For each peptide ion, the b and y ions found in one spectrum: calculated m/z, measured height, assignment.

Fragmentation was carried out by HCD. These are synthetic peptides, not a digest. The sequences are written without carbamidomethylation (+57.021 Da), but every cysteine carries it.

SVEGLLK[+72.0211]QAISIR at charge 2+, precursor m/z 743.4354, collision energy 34
175.119 (100) <y1>
187.108 (62) <b2>
288.203 (14) <y2>
373.172 (14) <b4>
375.235 (58) <y3>
486.256 (10) <b5>
488.319 (24) <y4>
559.356 (41) <y5>
650.385 (14) <y11++>
687.415 (67) <y6>
887.531 (81) <y7>
1000.615 (53) <y8>
1170.720 (17) <y10>
1299.763 (10) <y11>

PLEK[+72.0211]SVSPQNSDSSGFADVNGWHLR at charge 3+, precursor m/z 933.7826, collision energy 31
175.119 (44) <y1>
211.144 (55) <b2>
288.203 (39) <y2>
340.187 (100) <b3>
391.706 (4) <y6++>
425.262 (49) <y3>
441.241 (5) <y7++>
498.754 (15) <y8++>
540.303 (33) <b4>
611.341 (39) <y4>
620.314 (23) <b11++>
627.335 (23) <b5>
668.363 (19) <y5>
679.834 (12) <y12++>
723.350 (26) <y13++>
726.403 (14) <b6>
780.863 (9) <y14++>
782.406 (78) <y6>
793.371 (11) <b15++>
813.435 (48) <b7>
881.401 (28) <y16++>
881.474 (34) <y7>
910.488 (5) <b8>
993.956 (90) <y18++>
996.501 (69) <y8>
1037.472 (11) <y19++>
1038.547 (12) <b9>
1067.538 (77) <y9>
1087.006 (31) <y20++>
1130.522 (16) <y21++>
1152.589 (4) <b10>
1214.607 (7) <y10>
1230.581 (4) <y22++>
1239.622 (3) <b11>
1271.628 (35) <y11>
1295.102 (14) <y23++>
1358.660 (23) <y12>
1560.719 (7) <y14>
1732.802 (5) <b16>
1761.794 (24) <y16>
1986.905 (7) <y18>

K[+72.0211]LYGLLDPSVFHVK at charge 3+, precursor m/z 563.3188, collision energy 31
147.113 (27) <y1>
246.181 (7) <y2>
314.207 (36) <b2>
324.192 (6) <b5++>
383.240 (16) <y3>
407.235 (100) <y7++>
438.247 (2) <b7++>
477.271 (24) <b3>
530.309 (40) <y4>
534.292 (38) <b4>
579.824 (4) <b10++>
629.377 (15) <y5>
647.376 (90) <b5>
716.409 (41) <y6>
760.460 (6) <b6>
813.462 (92) <y7>
875.487 (14) <b7>
928.489 (15) <y8>
1041.573 (2) <y9>
1211.678 (4) <y11>

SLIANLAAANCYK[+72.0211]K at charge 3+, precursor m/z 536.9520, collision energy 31
147.113 (43) <y1>
201.123 (100) <b2>
314.207 (40) <b3>
347.229 (54) <y2>
385.245 (10) <b4>
463.724 (6) <y7++>
499.287 (36) <b5>
510.292 (36) <y3>
612.372 (49) <b6>
683.409 (14) <b7>
704.866 (1) <y12++>
825.483 (8) <b9>
855.403 (1) <y6>

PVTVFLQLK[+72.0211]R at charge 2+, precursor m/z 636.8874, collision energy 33
175.119 (17) <y1>
197.128 (31) <b2>
298.176 (27) <b3>
375.235 (4) <y2>
397.245 (6) <b4>
488.319 (7) <y3>
544.313 (2) <b5>
616.378 (17) <y4>
657.397 (1) <b6>
729.462 (29) <y5>
785.456 (1) <b7>
876.530 (68) <y6>
975.599 (32) <y7>
1076.646 (100) <y8>
1175.715 (16) <y9>

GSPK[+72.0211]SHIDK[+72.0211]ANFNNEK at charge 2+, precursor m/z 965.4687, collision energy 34
147.113 (49) <y1>
276.155 (36) <y2>
390.198 (23) <y3>
504.241 (65) <y4>
651.310 (39) <y5>
666.321 (30) <b6>
779.405 (51) <b7>
836.390 (43) <y7>
893.442 (100) <y14++>
894.432 (58) <b8>
1036.506 (26) <y8>
1151.533 (31) <y9>
1165.585 (22) <b10>
1264.617 (25) <y10>
1401.676 (27) <y11>